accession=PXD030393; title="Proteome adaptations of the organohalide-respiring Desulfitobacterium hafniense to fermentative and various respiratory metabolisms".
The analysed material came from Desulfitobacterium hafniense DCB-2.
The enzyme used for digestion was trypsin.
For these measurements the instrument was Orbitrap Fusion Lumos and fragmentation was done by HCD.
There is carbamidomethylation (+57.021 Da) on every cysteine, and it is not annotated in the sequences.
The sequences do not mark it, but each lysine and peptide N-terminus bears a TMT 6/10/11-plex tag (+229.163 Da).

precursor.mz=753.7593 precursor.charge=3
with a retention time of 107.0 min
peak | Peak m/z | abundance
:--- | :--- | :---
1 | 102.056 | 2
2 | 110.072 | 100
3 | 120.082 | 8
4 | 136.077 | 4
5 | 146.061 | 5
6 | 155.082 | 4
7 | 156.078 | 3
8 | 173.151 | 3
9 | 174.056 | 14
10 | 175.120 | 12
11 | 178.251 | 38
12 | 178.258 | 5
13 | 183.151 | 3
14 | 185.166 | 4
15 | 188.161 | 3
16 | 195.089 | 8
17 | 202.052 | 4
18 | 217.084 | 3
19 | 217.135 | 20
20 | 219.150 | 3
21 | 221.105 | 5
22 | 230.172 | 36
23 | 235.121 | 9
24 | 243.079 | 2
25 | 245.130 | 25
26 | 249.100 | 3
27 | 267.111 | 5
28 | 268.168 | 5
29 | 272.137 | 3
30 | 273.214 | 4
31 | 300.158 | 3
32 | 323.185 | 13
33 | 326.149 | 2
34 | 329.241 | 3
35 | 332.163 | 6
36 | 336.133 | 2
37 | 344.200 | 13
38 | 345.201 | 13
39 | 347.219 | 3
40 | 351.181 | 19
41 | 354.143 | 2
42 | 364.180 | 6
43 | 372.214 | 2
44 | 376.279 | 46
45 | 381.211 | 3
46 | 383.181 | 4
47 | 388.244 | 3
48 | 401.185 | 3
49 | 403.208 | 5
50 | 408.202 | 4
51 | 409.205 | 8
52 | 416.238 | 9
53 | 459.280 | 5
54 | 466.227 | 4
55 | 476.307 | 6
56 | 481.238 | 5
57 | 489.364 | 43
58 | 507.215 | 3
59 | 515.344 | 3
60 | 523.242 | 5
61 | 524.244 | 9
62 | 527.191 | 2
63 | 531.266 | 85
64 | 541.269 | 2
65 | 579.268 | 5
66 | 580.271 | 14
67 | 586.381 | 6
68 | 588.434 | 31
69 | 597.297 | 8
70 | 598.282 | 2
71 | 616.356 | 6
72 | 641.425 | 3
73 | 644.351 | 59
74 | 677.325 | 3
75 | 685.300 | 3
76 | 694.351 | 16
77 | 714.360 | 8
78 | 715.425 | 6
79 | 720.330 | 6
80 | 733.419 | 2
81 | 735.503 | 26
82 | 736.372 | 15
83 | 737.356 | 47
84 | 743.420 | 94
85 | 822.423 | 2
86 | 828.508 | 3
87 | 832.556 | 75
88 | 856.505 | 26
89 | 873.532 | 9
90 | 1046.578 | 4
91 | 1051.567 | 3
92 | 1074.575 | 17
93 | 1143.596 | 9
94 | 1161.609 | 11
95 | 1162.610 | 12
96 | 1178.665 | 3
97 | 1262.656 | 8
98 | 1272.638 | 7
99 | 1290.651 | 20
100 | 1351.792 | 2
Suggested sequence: DADIVIW[Dioxidation]SEHPFVLK (0.90)
Modified residues: dioxidation on W7
Formula: C100[13C]8H165N21[15N]2O29
Calculated monoisotopic mass: 2258.2353 Da
Bond coverage: 14 of 14
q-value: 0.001
Species: Desulfitobacterium hafniense
Neutral mass: 2258.256 Da
Residues the ladder does not order: none
Peak annotations:
| m/z | ion |
|---|---|
| 110.07 | immonium H |
| 743.42 | b5 |
| 531.27 | b3 |
| 832.56 | y5 |
| 644.35 | b4 |
| 376.28 | y1 |
| 489.36 | y2 |
| 230.17 | cleaved tag |
| 588.43 | y3 |
| 856.51 | b6 |
| 735.50 | y4 |
| 245.13 | internal-PF |
| 217.14 | internal-PF-28 |
| 1290.65 | b9 |
| 1074.58 | b7 |
| 345.20 | b1 |
| 344.20 | internal-PFV |
| 1162.61 | b8 13C |
| 1161.61 | b8 |
| 235.12 | internal-HP |
| 1143.60 | b8-18 |
| 416.24 | b2 |
| 1262.66 | a9 |
| 714.36 | b10^2 |
| 120.08 | immonium F |
| 1272.64 | b9-18 |
| 715.43 | a5 |
| 616.36 | a4 |
| 332.16 | internal-IW[Dioxidation] |
| 267.11 | internal-EH |
| 1046.58 | a7 |
| 388.24 | a2 |
| 300.16 | internal-ADI |
| 828.51 | a6 |
| 249.10 | internal-EH-18 |
| 217.08 | internal-SE |
| 354.14 | internal-SEH |
| 102.06 | immonium E |
| 336.13 | internal-SEH-18 |